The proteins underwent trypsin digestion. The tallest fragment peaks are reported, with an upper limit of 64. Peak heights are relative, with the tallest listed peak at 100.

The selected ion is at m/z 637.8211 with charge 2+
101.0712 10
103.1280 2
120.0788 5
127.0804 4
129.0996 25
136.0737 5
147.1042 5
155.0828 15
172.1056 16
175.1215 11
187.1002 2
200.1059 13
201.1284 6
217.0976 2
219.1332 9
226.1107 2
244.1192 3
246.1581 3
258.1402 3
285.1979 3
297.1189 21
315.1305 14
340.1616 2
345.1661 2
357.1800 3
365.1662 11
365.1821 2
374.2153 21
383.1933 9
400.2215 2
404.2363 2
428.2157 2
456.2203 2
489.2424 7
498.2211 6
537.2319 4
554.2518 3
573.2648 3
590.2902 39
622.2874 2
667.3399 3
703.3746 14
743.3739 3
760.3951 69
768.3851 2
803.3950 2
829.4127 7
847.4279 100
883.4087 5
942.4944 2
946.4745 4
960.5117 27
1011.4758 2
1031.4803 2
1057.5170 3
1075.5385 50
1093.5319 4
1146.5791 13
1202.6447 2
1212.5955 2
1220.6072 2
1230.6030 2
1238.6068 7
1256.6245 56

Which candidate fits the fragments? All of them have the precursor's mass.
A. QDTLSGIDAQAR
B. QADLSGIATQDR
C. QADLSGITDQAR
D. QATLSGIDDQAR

Answer: C (QADLSGITDQAR).

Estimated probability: 99%
Peaks accounted for: 101.0712 a1; 172.1056 a2; 175.1215 y1; 200.1059 b2; 246.1581 y2; 297.1189 b3-H2O; 315.1305 b3; 374.2153 y3; 400.2215 a4; 428.2157 b4; 489.2424 y4; 498.2211 b5-NH3; 573.2648 y5-NH3; 590.2902 y5; 667.3399 b7-H2O; 703.3746 y6; 743.3739 y7-NH3; 760.3951 y7; 768.3851 b8-H2O; 829.4127 y8-H2O; 847.4279 y8; 883.4087 b9-H2O; 942.4944 y9-H2O; 960.5117 y9; 1011.4758 b10-H2O; 1075.5385 y10; 1146.5791 y11